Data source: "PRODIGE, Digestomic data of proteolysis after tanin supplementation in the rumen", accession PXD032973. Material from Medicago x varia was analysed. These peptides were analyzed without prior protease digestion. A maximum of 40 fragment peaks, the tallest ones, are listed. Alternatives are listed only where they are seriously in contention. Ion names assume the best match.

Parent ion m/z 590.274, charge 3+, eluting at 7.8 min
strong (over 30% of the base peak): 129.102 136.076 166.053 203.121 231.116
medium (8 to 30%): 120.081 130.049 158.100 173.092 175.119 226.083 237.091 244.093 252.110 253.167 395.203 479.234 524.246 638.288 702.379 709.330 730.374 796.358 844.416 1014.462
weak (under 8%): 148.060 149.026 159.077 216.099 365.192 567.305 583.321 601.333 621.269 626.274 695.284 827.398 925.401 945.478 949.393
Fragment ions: 136.076 is Imm-Y, 175.119 is y1, 253.167 is b2-NH3, 395.203 is y3, 524.246 is y4, 583.321 is b5-H2O, 601.333 is b5, 621.269 is y5-NH3, 638.288 is y5, 702.379 is a6, 709.330 is y6, 730.374 is b6, 796.358 is y7, 844.416 is b7, 925.401 is y8
Best match: IRETTENESANEGYR, near certain
Modifications: none | Theoretical neutral mass: 1767.8024 Da | Explained intensity: 35% | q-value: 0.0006 | Precursor neutral mass: 1767.800 Da